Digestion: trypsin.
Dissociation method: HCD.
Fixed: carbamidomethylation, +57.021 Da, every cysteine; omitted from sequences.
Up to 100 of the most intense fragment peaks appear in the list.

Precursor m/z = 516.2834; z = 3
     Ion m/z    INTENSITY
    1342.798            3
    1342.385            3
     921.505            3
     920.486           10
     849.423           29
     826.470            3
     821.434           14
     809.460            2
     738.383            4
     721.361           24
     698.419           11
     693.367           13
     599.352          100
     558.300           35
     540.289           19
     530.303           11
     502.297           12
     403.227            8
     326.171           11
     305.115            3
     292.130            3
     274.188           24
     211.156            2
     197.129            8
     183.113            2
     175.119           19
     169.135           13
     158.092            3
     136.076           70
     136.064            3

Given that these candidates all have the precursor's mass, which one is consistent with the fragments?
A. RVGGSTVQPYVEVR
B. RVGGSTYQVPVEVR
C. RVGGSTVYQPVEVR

Chosen: B (RVGGSTYQVPVEVR).

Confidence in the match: near certain, 99%
Ion assignments: 136.076: imm Y, 158.092: y(1)-17, 169.135: int. VP-28, 175.119: y(1), 197.129: int. VP, 274.188: y(2), 292.130: int. YQ, 326.171: int. PVE, 403.227: y(3), 502.297: y(4), 530.303: a(6), 540.289: b(6)-18, 558.300: b(6), 599.352: y(5), 693.367: a(7), 698.419: y(6), 721.361: b(7), 809.460: y(7)-17, 826.470: y(7), 849.423: b(8)